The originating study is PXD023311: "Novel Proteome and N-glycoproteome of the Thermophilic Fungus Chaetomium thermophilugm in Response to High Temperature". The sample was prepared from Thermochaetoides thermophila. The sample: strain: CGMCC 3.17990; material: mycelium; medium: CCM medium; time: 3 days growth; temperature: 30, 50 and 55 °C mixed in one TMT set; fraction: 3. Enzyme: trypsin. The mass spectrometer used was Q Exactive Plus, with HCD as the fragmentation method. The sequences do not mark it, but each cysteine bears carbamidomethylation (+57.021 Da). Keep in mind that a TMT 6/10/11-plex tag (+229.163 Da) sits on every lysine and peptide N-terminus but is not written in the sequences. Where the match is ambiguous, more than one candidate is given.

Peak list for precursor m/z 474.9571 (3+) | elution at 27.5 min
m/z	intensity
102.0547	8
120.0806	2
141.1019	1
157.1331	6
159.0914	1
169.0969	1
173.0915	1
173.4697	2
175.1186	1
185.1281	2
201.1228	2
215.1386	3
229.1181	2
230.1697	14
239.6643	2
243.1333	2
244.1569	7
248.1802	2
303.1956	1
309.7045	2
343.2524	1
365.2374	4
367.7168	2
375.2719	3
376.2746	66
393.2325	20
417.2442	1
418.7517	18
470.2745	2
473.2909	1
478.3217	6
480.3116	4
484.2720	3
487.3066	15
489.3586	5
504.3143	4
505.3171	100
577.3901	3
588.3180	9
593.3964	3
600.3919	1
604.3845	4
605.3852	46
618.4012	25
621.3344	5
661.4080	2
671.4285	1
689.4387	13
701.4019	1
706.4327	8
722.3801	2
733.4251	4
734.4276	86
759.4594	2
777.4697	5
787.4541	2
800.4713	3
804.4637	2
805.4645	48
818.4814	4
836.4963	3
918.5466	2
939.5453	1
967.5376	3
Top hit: YIVEALEK
Assignment confidence: very high
Not ruled out: none found
Formula: C61[13C]8H113N11[15N]2O18
Theoretical neutral mass: 1421.8536 Da
Intensity explained: 83%
Cleavages seen: 6 of 7
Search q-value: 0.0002
Fragment ions: 102.0547 = imm. E; 157.1331 = internal-AL-CO; 185.1281 = internal-AL; 201.1228 = internal-VE-CO; 215.1386 = internal-LE-CO; 229.1181 = internal-VE; 230.1697 = cleaved tag; 243.1333 = internal-LE; 244.1569 = y2-H2O 2+; 309.7045 = y3 2+; 365.2374 = a1; 376.2746 = y1; 393.2325 = b1; 478.3217 = a2; 487.3066 = y2-H2O; 505.3171 = y2; 577.3901 = a3; 600.3919 = y3-H2O; 605.3852 = b3; 618.4012 = y3; 671.4285 = y4-H2O; 689.4387 = y4; 706.4327 = a4; 734.4276 = b4; 777.4697 = a5; 787.4541 = b5-H2O; 800.4713 = y5-H2O; 805.4645 = b5; 818.4814 = y5; 918.5466 = b6